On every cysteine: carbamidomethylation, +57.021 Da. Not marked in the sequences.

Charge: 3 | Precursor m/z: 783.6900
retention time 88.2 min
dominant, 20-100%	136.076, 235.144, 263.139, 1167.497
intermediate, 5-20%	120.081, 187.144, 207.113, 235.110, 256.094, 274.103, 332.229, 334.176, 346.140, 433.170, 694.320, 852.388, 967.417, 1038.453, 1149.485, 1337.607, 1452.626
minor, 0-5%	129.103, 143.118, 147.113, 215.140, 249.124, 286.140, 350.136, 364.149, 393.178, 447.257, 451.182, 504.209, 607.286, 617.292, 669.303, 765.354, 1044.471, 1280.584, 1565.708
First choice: VYASDFTLN(deam)GIEADSASCDGKK
Match probability: 0.99
Lower-ranked matches: none
Mods: deamidation on N9; Error: +0.1 ppm; Intensity explained: 95%; Bond coverage: 16 of 21
What each peak is:
y1 147.113
y3 332.229
y4 447.257
y5 607.286
y6 694.320
y7 765.354
y8 852.388
y9 967.417
y10 1038.453
y11 1167.497
y12 1280.584
y13 1337.607
y13++ 669.303
y14 1452.626
y15 1565.708
b2 263.139
b3 334.176
y1-H2O 129.103
y11-H2O 1149.485
a2 235.144
TL-CO internal 187.144
YA-CO internal 207.113
TL internal 215.140
YA internal 235.110
FT internal 249.124
ASD-H2O internal 256.094
ASD internal 274.103
LN(deam)G internal 286.140
DFT-H2O internal 346.140
SDF internal 350.136
DFT internal 364.149
SDFT internal 451.182
imm. F 120.081
imm. Y 136.076

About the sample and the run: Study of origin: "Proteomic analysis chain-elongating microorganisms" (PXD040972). Conditions of this sample: organism: Clostridium kluyveri-dominated enrichment culture; material: cell pellet; medium: mineral medium. The peptides result from digestion with trypsin. Precursors were fragmented using HCD; instrument: Q Exactive.